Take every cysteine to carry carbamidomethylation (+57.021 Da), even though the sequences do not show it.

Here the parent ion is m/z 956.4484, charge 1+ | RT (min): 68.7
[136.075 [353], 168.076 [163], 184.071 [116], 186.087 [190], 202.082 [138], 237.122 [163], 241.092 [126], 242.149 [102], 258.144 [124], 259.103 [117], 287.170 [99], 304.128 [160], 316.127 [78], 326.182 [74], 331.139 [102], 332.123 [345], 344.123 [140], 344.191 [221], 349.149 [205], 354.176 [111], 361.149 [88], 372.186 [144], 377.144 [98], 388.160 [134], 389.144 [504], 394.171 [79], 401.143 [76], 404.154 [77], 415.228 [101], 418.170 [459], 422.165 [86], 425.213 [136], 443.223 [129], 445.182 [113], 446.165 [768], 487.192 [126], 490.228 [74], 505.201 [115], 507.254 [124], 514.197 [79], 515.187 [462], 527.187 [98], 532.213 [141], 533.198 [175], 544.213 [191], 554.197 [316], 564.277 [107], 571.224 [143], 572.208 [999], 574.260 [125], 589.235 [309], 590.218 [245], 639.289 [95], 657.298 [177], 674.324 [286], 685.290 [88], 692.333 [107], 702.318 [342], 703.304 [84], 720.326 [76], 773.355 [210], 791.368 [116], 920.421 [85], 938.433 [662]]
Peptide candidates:
#1 QGYGGSGLAF, 90%
Calculated mass: 955.4399 Da | Precursor error: +1.2 ppm | Bonds covered: 4 of 9 | Protein: Homeobox protein OTX1 (OTX1, P32242) | Residues: 302-311
Peak labels: 136.08 (immonium Y); 184.07 (GGS-H2O internal); 186.09 (b2); 202.08 (GGS internal); 237.12 (y2); 242.15 (GLA internal); 258.14 (SGL internal); 259.10 (GGSG internal); 349.15 (b3); 445.18 (b5-H2O); 446.17 (b5-NH3); 532.21 (b6-H2O); 533.20 (b6-NH3); 589.24 (b7-H2O); 590.22 (b7-NH3); 692.33 (a8); 702.32 (b8-H2O); 703.30 (b8-NH3); 720.33 (b8); 773.36 (b9-H2O); 791.37 (b9); 938.43 (p-H2O)

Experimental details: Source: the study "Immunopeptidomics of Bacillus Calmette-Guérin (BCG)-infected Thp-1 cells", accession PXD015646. The sample: organism: Homo sapiens infected with Mycobacterium bovis BCG; strain: THP-1; material: macrophage-like cells (PMA-differentiated); treatment: infection with BCG-GFP; extract: HLA class I-bound peptides (W6/32 immunoprecipitation); fraction: pooled even HPLC fractions. A protease was not used on the sample before the peptides were measured. Acquired on Orbitrap Fusion Lumos.